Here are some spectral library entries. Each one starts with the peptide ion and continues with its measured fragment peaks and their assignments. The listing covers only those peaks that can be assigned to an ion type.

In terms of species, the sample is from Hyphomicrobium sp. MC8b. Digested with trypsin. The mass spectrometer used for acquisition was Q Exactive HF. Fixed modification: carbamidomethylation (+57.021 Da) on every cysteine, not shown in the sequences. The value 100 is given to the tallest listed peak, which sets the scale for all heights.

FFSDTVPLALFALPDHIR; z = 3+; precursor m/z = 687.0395
1362.789 / 88% (y_12) | 1345.764 / 4% (y_12-NH3) | 1265.730 / 15% (y_11) | 1152.652 / 33% (y_10) | 1081.616 / 49% (y_9) | 968.532 / 72% (y_8)
960.476 / 5% (b_9-H2O) | 821.462 / 65% (y_7) | 750.426 / 32% (y_6) | 697.324 / 3% (b_6) | 679.312 / 3% (b_6-H2O) | 637.341 / 96% (y_5)
620.314 / 13% (y_5-NH3) | 613.373 / 10% (int. PLALFA) | 542.336 / 6% (int. PLALF) | 540.286 / 4% (y_4) | 463.233 / 9% (int. LPDH) | 425.262 / 100% (y_3)
408.234 / 5% (y_3-NH3) | 395.266 / 18% (int. PLAL) | 350.144 / 14% (int. PDH) | 332.197 / 5% (int. ALF) | 319.175 / 9% (y_5^2+) | 304.114 / 28% (int. SDT)
295.144 / 20% (b_2) | 288.202 / 9% (y_2) | 286.103 / 53% (int. SDT-H2O) | 282.181 / 70% (int. PLA) | 267.149 / 99% (a_2) | 261.159 / 4% (int. LF)
235.108 / 6% (int. FS) | 219.113 / 5% (int. FA) | 217.081 / 3% (int. DT) | 211.144 / 35% (int. PL) | 203.066 / 13% (int. SD) | 199.072 / 5% (int. DT-H2O)
185.129 / 5% (int. LA) | 183.149 / 33% (int. PL-CO) | 175.119 / 26% (y_1) | 157.134 / 4% (int. LA-CO)
ID confidence: 0.99

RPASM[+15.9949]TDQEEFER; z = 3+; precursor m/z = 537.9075
952.402 / 16% (y_7) | 903.404 / 9% (b_8) | 837.375 / 23% (y_6) | 775.340 / 75% (b_7) | 758.319 / 9% (b_7-NH3) | 757.327 / 8% (b_7-H2O)
709.316 / 59% (y_5) | 691.309 / 17% (y_5-H2O) | 660.314 / 28% (b_6) | 642.303 / 25% (b_6-H2O) | 580.273 / 86% (y_4) | 559.266 / 89% (b_5)
531.270 / 66% (a_5) | 451.231 / 63% (y_3) | 434.203 / 6% (y_3-NH3) | 304.162 / 34% (y_2) | 287.134 / 8% (y_2-NH3) | 277.118 / 19% (int. EF)
254.160 / 15% (b_2) | 249.124 / 17% (int. EF-CO) | 237.134 / 7% (b_2-NH3) | 217.081 / 16% (int. TD) | 175.119 / 100% (y_1) | 158.092 / 17% (y_1-NH3)
157.109 / 10% (y_1-H2O) | 120.081 / 46% (imm. F) | 112.087 / 8% (imm. R-NH3)
ID confidence: 0.90
Competing matches: RP[+15.9949]ASMTDQEEFER (0.10)